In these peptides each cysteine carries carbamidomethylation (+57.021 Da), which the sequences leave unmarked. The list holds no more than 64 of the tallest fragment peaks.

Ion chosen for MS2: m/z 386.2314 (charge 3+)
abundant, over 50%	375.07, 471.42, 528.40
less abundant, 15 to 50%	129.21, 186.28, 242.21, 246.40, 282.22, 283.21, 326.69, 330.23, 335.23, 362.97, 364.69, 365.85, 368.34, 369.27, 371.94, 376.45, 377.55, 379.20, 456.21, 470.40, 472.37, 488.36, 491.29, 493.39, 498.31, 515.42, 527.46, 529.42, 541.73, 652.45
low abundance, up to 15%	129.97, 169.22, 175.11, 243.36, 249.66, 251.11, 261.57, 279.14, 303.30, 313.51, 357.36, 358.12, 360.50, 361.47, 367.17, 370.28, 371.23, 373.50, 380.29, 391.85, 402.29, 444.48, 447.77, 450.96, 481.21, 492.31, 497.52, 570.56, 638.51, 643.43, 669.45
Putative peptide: KQIQK(carb)LEAR - 0.45; KQLQK(carb)LEAR - 0.45
The I/L forms fit the peaks equally well.
Ion assignments (first sequence): {"b2^2": 129.21, "y1": 175.11, "b4^2": 249.66, "b6^3": 261.57, "y5^2": 330.23, "b5^2": 335.23, "y3": 375.07, "b6^2": 391.85, "y7^2": 450.96, "b7^2": 456.21, "y4": 488.36, "b4": 498.31, "b5": 669.45}

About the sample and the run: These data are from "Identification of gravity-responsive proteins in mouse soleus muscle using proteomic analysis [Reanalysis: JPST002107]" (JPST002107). The sample originates from Mus musculus. Sample details: strain: C57BL/6J; material: soleus muscle; treatment: hindlimb unloading. Proteins were cut into peptides with trypsin. Instrument of acquisition: LTQ Orbitrap Elite. The fragment scans are low resolution (about ±0.5 m/z).